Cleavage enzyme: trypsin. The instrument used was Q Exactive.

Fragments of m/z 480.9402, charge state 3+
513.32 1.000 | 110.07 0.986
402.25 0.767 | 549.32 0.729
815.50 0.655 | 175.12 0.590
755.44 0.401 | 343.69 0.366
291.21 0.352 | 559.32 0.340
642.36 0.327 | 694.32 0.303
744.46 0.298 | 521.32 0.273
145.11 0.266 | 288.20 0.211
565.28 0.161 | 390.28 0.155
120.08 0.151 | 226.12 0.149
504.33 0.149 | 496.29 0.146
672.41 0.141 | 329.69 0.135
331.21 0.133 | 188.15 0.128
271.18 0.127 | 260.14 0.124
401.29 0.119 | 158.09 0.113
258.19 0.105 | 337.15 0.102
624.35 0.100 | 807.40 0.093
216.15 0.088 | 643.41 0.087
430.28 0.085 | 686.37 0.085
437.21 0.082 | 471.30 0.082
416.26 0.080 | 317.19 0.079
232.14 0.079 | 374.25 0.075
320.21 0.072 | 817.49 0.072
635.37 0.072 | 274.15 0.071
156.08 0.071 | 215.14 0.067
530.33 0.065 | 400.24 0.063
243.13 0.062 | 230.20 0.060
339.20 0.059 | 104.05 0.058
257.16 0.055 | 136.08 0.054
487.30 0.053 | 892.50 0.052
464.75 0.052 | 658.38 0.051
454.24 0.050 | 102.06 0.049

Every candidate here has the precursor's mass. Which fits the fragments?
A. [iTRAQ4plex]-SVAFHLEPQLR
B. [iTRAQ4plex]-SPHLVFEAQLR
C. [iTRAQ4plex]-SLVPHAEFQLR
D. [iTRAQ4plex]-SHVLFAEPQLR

[iTRAQ4plex]-SVAFHLEPQLR, candidate A. The number of matched b and y ions is 15 for A, 5 for B, 4 for C and 9 for D.

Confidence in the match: almost certain, 99%
Annotated peaks:
y1+ +R 175.12
y2+ +L 288.20
y3+ +Q 416.26
y4+ +P 513.32
y4++ 257.16
y5+ +E 642.36
y6+ +L 755.44
y7+ +H 892.50
b1+ +[iTRAQ4plex]-S 232.14
b2+ +V 331.21
b3+ +A 402.25
b4+ +F 549.32
b5+ +H 686.37
b5++ 343.69
b7++ +LE 464.75
y1-NH3+ 158.09
y2-NH3+ 271.18
y4-NH3+ 496.29
y5-H2O+ 624.35
a3+ 374.25
a4+ 521.32
a5+ 658.38
LE-CO internal 215.14
PQ internal 226.12
LE internal 243.13
PQL internal 339.20
immonium E 102.06
immonium H 110.07
immonium F 120.08
intact tag 145.11